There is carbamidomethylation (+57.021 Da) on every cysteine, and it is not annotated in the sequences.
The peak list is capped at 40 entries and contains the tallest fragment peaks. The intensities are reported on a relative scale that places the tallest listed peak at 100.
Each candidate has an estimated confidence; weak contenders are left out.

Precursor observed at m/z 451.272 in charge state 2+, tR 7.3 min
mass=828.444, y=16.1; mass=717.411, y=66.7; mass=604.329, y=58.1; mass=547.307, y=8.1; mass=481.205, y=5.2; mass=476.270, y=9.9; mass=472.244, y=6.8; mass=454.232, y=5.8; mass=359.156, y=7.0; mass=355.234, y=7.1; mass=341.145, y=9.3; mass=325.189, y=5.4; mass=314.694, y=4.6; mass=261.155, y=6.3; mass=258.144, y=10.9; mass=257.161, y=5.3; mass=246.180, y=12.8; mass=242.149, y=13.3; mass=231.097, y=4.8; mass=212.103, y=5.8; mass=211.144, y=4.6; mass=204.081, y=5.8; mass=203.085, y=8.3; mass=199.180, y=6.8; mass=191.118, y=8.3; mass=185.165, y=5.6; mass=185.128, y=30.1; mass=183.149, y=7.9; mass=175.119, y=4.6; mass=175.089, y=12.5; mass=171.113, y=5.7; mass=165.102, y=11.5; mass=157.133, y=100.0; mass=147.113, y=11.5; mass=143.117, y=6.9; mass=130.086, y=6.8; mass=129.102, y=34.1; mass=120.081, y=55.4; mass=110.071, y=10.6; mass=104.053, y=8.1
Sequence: AILGATEVK, 99%
Calculated mass: 900.5280 Da | Share of listed intensity explained: 62% | Bond coverage: 6 of 8 | Precursor neutral mass: 900.529 Da
Marked peaks:
ion	m/z
a2+	157.133
y7+	717.411
y6+	604.329
y1-H2O+	129.102
b2+	185.128
LGA internal	242.149
y2+	246.180
y1+	147.113
y4+	476.270
y5+	547.307
b4+	355.234
GATE internal	359.156
LG-CO internal	143.117
y1-NH3+	130.086
LG internal	171.113
TE internal	231.097

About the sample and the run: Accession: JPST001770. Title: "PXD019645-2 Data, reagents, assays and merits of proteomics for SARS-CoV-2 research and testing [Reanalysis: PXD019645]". Enzymatic digestion was performed using trypsin. The data come from Orbitrap Fusion Lumos.